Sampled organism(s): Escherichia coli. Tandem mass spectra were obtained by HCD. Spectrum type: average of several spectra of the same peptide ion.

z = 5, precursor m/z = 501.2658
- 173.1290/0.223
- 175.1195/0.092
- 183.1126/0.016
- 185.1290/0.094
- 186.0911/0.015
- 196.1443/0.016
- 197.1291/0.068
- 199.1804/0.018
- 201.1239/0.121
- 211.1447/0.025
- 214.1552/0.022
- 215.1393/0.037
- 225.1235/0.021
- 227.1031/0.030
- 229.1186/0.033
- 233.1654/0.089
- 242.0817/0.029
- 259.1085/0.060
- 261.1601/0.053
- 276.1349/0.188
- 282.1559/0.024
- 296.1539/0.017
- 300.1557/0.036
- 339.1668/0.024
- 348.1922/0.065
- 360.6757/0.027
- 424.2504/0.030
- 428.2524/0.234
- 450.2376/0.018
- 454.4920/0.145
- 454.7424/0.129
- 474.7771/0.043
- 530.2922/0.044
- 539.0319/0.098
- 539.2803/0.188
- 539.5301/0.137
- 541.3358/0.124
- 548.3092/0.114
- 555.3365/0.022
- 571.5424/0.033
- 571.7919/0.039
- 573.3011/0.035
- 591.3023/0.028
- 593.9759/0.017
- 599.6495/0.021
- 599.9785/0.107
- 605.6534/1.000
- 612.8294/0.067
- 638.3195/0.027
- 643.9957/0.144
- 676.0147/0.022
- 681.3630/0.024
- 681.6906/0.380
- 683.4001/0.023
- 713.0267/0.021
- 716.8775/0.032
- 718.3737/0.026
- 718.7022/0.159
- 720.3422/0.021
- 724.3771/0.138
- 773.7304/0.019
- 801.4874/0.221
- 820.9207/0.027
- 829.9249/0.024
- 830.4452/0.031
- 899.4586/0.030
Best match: ALFQLDPERAHEFTFQQLRR
Match confidence: 99%
Modifications: none; Calculated monoisotopic mass: 2501.2928 Da; Explained intensity: 52%; From protein: Dihydroorotate dehydrogenase (quinone) (pyrD, P0A7E1)
Matched peaks: y(1) 175.1195 | y(6)++ 424.2504 | y(7)++ 474.7771 | y(8)++ 548.3092 | y(9)++ 612.8294 | y(10)++ 681.3630 | y(11)++ 716.8775 | y(12)+++ 530.2922 | y(13)+++ 573.3011 | y(14)+++ 605.6534 | y(15)+++ 643.9957 | y(16)+++ 681.6906 | y(17)+++ 724.3771 | b(2) 185.1290 | y(5)-NH3 683.4001 | y(14)-NH3++ 899.4586 | b(5)-H2O 555.3365 | int LD-CO 201.1239 | int PE 227.1031 | int LD 229.1186 | int LF-CO 233.1654 | int LF 261.1601 | int FQ 276.1349 | int PERAH 591.3023 | int PERAHE 720.3422